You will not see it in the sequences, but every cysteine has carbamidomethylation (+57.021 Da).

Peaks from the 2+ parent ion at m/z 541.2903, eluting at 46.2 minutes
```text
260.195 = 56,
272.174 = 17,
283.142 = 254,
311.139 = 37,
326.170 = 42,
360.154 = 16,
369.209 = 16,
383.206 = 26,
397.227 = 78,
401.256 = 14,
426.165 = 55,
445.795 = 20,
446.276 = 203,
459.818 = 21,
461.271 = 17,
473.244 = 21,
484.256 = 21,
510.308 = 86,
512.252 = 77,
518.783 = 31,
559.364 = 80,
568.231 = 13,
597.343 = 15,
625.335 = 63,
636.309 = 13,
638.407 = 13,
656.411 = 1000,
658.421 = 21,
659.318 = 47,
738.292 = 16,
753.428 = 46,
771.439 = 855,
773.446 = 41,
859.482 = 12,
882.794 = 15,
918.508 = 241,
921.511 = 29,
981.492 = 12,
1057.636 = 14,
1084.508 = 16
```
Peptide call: YFDPIWLK
How sure: 99%
Calculated monoisotopic mass: 1080.5644 Da
Precursor mass error: +1.5 ppm
Share of listed intensity explained: 83%
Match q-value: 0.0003
Order not shown by the fragments: L7-K8
Ions assigned: 260.195 [y2], 283.142 [a2], 311.139 [b2], 326.170 [internal DPI], 360.154 [internal FDP], 426.165 [b3], 446.276 [y3], 510.308 [internal PIWL], 512.252 [internal DPIW], 559.364 [y4], 636.309 [b5], 656.411 [y5], 753.428 [y6-H2O], 771.439 [y6], 918.508 [y7]

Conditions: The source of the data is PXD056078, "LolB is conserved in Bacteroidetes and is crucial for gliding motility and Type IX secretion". The sample was taken from Flavobacterium johnsoniae. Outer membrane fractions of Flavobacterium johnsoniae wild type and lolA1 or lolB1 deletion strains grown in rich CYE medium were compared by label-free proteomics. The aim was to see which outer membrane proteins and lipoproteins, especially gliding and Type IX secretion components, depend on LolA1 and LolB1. Peptides were produced with trypsin as the protease. MS used: timsTOF Pro.